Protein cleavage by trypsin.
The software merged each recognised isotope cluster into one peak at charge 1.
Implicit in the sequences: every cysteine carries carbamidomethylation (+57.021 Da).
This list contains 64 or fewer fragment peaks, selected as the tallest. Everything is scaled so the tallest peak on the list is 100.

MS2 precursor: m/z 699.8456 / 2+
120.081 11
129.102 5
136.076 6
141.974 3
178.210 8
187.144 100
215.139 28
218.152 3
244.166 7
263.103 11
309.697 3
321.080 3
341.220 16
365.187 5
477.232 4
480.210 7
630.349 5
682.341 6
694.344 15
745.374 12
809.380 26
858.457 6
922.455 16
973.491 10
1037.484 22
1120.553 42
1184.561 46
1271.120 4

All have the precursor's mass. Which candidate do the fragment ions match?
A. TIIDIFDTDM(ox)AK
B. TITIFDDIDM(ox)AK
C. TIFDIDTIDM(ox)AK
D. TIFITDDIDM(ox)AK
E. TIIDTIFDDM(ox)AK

It's C: TIFDIDTIDM(ox)AK. Matched b and y ions: 5 for A, 5 for B, 10 for C, 6 for D and 5 for E.

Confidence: very strong
Identified fragments: 120.081 -> F immonium; 129.102 -> y1-H2O; 187.144 -> a2; 215.139 -> b2; 218.152 -> y2; 263.103 -> int FD; 365.187 -> y3; 477.232 -> b4; 480.210 -> y4; 630.349 -> y6-CH4SO; 694.344 -> y6; 745.374 -> y7-CH4SO; 809.380 -> y7; 858.457 -> y8-CH4SO; 922.455 -> y8; 973.491 -> y9-CH4SO; 1037.484 -> y9; 1120.553 -> y10-CH4SO; 1184.561 -> y10